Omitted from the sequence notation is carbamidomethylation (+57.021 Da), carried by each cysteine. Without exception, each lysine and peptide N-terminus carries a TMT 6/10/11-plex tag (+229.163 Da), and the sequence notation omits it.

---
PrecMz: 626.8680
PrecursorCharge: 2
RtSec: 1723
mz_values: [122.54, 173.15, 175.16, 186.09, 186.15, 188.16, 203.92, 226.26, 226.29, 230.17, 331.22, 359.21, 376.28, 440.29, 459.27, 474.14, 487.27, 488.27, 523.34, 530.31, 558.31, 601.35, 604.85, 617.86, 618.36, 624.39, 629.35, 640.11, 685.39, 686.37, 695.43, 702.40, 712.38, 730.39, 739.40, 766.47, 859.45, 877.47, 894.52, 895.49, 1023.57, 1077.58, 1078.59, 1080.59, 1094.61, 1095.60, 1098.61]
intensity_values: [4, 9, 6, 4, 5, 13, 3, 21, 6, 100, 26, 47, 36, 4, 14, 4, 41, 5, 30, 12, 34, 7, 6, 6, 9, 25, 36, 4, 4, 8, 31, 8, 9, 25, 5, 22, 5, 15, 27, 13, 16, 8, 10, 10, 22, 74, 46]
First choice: EQAATFK (confidence 99%)
Chemical formula: C51[13C]8H95N11[15N]2O16
Calculated monoisotopic mass: 1251.7229 Da
Bond coverage: 6 of 6
Protein match: ATP-dependent RNA helicase DHX29 (DHX29, Q7Z478)
Species: Homo sapiens
Neutral mass: 1251.721 Da
Order taken from the database: none
Labelled peaks: tag ion = 230.17, b1 = 359.21, b2 = 487.27, y1 = 376.28, b4 = 629.35, b3 = 558.31, y4 = 695.43, y2 = 523.34, y6 = 894.52, a1 = 331.22, y3 = 624.39, b5 = 730.39, y5 = 766.47, a2 = 459.27, a3 = 530.31, b5-H2O = 712.38, prec-NH3²⁺ = 618.36, a5 = 702.40, a4 = 601.35, prec-H2O²⁺ = 617.86, b6-H2O = 859.45

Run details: Species: Homo sapiens. enzyme=trypsin. The measurements used Orbitrap Fusion as the mass spectrometer and HCD for fragmentation.